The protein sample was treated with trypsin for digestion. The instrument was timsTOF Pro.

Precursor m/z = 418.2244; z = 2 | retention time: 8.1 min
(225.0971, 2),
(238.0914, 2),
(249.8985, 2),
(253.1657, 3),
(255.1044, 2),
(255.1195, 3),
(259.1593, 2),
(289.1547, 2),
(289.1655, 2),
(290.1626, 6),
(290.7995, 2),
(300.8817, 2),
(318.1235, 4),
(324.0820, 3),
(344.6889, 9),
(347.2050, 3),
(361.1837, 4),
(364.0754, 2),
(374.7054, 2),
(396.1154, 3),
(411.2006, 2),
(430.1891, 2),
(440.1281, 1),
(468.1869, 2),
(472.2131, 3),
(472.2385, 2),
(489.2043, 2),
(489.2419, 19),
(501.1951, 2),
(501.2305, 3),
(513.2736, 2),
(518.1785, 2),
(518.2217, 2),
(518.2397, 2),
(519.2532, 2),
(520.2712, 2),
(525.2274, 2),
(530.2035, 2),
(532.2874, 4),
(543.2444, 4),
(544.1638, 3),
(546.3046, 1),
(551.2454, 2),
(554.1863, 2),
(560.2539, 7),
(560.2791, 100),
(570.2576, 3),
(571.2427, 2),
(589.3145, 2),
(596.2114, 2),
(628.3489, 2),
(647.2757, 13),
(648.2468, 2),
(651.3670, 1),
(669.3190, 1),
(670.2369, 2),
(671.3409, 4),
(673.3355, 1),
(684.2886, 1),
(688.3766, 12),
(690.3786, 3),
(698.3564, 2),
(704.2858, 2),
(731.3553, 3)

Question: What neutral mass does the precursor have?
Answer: (m/z − 1.00728) × 2 = 834.434 Da.

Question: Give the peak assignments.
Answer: 361.1837 y3, 489.2419 y4, 560.2791 y5, 688.3766 y6, 344.6889 y6 2+, 347.2050 b3, 546.3046 b5, 472.2131 y4-NH3, 671.3409 y6-NH3

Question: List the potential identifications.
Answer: FKAQADR
Confidence: almost certain, 99%
Lower-ranked matches: none in contention

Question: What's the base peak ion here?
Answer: m/z: 560.2791 | Ion: y5 | Description: the last 5 residues (AQADR), charge 1+

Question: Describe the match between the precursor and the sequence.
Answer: Calculated m/z: 418.2247; error: -0.7 ppm.